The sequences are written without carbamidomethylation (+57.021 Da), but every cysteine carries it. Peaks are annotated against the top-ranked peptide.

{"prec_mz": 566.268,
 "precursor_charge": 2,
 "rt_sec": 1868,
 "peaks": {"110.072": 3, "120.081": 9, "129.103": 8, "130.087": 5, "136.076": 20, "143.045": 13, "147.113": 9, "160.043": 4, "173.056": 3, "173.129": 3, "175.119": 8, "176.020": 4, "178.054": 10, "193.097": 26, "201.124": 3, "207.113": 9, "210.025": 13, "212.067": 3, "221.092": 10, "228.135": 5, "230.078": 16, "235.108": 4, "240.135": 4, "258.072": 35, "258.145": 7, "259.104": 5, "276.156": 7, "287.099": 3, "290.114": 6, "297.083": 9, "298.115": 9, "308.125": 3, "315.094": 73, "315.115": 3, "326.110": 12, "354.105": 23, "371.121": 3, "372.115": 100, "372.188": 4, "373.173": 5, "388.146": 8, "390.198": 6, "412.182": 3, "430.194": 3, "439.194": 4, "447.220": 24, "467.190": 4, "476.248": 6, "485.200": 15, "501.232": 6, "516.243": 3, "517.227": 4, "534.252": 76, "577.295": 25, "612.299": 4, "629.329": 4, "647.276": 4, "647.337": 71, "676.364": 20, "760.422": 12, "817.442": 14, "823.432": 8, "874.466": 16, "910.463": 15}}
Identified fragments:
m/z 129.10: y1-H2O+
m/z 130.09: y1-NH3+
m/z 143.05: b1+
m/z 147.11: y1+
m/z 230.08: a2+
m/z 258.07: b2+
m/z 354.11: b3-H2O+
m/z 372.12: b3+
m/z 372.19: y3-H2O+
m/z 373.17: y3-NH3+
m/z 390.20: y3+
m/z 467.19: b4-H2O+
m/z 485.20: b4+
m/z 501.23: internal EKEN
m/z 629.33: y5-H2O+
m/z 647.34: y5+
m/z 760.42: y6+
m/z 874.47: y7+
Match: (+27.99)-NDNLEKENK
Reliability: moderate, 75%
Also possible: (+27.99)-NDNLEKNEK, very weak, 10%
The order of two neighbouring residues is in doubt.

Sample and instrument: Biological source: Homo sapiens. Experimental condition: material: skin epidermis. Protease used: trypsin. Peptides were fragmented with HCD and the spectra were recorded on Q Exactive.